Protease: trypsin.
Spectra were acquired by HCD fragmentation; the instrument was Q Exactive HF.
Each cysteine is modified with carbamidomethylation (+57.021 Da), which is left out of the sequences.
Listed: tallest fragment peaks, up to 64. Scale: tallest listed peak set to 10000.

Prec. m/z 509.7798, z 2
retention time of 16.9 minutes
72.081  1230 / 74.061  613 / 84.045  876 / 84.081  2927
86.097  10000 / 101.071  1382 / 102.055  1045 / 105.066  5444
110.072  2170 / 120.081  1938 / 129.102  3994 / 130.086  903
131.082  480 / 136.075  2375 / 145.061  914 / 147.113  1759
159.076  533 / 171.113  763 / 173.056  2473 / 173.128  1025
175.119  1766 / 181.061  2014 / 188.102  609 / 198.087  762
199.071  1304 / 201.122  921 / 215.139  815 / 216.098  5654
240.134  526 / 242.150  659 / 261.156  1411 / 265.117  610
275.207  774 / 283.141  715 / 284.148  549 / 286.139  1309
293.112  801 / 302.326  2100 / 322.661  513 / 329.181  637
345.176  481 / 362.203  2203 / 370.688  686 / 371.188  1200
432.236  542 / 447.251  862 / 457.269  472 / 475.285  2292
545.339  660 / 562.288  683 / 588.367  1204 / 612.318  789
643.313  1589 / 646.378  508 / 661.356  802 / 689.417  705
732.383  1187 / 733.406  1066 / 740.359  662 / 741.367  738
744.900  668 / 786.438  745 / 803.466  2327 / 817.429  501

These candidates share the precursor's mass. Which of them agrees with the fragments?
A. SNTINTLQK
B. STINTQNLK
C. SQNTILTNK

C, that is, SQNTILTNK.

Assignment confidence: 99%
Ion assignments:
  74.061 immonium T
  84.045 immonium Q-NH3
  84.081 immonium K-NH3
  86.097 immonium L/I
  101.071 immonium Q
  129.102 y1-H2O
  130.086 y1-NH3
  147.113 y1
  188.102 a2
  198.087 b2-H2O
  199.071 b2-NH3
  216.098 b2
  261.156 y2
  329.181 internal-NTI
  345.176 y3-NH3
  362.203 y3
  475.285 y4
  588.367 y5
  689.417 y6
  786.438 y7-NH3
  803.466 y7